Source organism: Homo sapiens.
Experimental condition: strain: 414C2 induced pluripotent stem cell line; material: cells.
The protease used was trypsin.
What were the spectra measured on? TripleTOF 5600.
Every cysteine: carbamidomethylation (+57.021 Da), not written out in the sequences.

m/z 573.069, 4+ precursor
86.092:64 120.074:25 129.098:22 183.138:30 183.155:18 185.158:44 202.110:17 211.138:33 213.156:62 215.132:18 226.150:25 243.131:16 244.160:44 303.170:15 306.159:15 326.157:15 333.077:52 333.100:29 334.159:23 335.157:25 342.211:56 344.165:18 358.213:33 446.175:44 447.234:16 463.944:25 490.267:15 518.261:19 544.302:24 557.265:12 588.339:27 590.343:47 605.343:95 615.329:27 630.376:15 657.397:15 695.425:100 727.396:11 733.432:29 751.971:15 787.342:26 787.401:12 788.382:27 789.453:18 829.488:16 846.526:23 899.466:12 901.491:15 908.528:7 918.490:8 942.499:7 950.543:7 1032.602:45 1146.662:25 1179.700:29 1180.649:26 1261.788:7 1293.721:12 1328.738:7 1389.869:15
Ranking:
- VLELCGDLPIFWLKPTYPK, probability 90%
PTMs: only the fixed ones | Calculated mass: 2288.2279 Da | Taxon: Homo sapiens | Observed mass: 2288.247 Da
Peak assignments: 605.343: y5; 303.170: y5²⁺; 733.432: y6; 846.526: y7; 1032.602: y8; 590.343: y9²⁺; 463.944: y11³⁺; 213.156: b2; 342.211: b3; 615.329: b5; 490.267: y4-H2O; 358.213: y6-H2O²⁺; 829.488: y7-NH3